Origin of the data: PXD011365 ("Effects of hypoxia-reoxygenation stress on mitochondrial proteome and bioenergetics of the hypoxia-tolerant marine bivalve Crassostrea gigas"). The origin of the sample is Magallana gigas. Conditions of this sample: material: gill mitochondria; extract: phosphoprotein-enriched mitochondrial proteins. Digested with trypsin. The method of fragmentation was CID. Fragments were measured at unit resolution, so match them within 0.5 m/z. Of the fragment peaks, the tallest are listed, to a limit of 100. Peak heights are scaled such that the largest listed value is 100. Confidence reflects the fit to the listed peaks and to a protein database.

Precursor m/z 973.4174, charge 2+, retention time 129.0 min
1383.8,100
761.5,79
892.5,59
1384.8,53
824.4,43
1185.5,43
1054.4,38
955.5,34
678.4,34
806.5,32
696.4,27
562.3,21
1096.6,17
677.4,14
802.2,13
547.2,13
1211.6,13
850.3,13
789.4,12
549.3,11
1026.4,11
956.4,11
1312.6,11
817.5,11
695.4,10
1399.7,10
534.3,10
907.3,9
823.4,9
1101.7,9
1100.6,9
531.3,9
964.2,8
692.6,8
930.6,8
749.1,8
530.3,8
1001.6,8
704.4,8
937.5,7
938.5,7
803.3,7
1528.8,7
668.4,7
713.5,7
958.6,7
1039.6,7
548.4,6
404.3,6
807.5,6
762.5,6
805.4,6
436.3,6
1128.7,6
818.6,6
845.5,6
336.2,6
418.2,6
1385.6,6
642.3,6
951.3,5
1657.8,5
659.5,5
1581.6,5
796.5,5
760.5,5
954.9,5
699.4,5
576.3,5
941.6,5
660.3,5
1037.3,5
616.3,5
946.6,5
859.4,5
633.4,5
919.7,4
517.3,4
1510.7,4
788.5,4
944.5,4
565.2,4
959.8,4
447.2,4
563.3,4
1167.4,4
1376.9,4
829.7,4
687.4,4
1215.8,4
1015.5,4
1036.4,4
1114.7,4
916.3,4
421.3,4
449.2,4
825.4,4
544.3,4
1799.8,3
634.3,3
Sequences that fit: {"[+57.0215]-C[+57.0215]AEESTDGFMPDLAFAK": "favoured"}
Precursor neutral mass: 1944.820 Da
Peak annotations: 418.2 b(3), 436.3 y(4), 531.3 y(5)-H2O, 547.2 b(4), 549.3 y(5), 616.3 b(5)-H2O, 634.3 b(5), 761.5 y(7), 762.5 y(7) M+1, 850.3 b(7), 892.5 y(8), 907.3 b(8), 1026.4 a(9), 1036.4 b(9)-H2O, 1039.6 y(9), 1054.4 b(9), 1096.6 y(10), 1167.4 b(10)-H2O, 1185.5 b(10), 1211.6 y(11), 1312.6 y(12), 1399.7 y(13), 1528.8 y(14), 1581.6 b(14), 1657.8 y(15), 1799.8 b(16)